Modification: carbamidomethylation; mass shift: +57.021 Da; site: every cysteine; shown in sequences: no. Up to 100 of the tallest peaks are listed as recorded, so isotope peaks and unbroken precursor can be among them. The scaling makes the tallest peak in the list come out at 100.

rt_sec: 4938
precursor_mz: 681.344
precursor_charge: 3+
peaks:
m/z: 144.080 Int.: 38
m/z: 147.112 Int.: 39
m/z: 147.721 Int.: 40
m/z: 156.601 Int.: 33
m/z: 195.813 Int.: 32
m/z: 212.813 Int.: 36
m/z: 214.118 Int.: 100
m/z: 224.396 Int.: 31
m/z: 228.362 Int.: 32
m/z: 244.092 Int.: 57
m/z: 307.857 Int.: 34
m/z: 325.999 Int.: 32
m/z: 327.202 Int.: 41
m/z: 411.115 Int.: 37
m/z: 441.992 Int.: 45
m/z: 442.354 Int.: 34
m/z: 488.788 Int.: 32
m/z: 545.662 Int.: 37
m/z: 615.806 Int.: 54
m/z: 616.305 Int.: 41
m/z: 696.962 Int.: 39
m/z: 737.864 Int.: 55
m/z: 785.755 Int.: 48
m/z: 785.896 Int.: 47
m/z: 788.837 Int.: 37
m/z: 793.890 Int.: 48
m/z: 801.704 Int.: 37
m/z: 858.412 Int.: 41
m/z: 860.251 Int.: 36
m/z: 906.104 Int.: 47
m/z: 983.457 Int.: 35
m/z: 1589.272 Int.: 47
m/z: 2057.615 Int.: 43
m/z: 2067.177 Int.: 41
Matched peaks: y1 147.112 | b2 214.118 | int. GEG 244.092 | b3 327.202 | y12++ 615.806 | y12++ M+1 616.305 | y15++ 793.890 | y16++ 858.412
Possible sequences:
1. VNLEDQINEAEARGEGAVK | strong, 90%
Formula: C84H140N26O33
Theoretical neutral mass: 2041.0076 Da
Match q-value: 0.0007
Protein match: Intermediate filament protein ON3-like (LOC115585627, A0A671YCQ4)
Species: Sparus aurata
Neutral mass: 2041.010 Da
Residues the ladder does not order: V1-N2, D5-I7, N8-V18

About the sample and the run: The sample analysed here came from Sparus aurata. The sample: material: skin mucus; treatment: hypoxia. Proteins were proteolysed with trypsin. What were the spectra measured on? Q Exactive.